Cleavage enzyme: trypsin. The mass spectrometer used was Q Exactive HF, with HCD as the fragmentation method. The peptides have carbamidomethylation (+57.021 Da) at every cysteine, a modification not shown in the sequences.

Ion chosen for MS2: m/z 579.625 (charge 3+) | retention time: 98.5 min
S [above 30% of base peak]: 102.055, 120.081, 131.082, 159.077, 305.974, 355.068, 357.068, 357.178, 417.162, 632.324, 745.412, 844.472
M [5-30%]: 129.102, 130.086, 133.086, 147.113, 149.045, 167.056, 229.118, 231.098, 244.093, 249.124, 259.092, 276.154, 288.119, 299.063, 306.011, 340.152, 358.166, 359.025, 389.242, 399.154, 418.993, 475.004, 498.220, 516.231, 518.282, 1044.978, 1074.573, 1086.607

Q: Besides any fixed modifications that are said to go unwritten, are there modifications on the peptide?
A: No reportable modification.

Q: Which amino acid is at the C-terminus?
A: The residue is lysine (K).

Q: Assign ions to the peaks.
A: 147.11: y1 +K, 276.15: y2 +E, 389.24: y3 +I, 518.28: y4 +E, 632.32: y5 +N, 745.41: y6 +L, 844.47: y7 +V, 1074.57: y9 +TE, 159.08: b2 +SA, 288.12: b3 +E, 417.16: b4 +E, 516.23: b5 +V, 129.10: y1-H2O, 130.09: y1-NH3, 399.15: b4-H2O, 498.22: b5-H2O, 131.08: a2, 229.12: internal EV, 231.10: internal TE, 244.09: internal NE, 249.12: internal FT, 259.09: internal EE, 357.18: internal LNE, 102.06: imm E, 120.08: imm F

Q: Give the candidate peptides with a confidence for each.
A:
* SAEEVFTEVLNEIEK, firm, 99%

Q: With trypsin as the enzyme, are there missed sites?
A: No.

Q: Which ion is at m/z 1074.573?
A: The ion observed at m/z 1074.573 is y9. It represents the last 9 residues (TEVLNEIEK), charge 1+.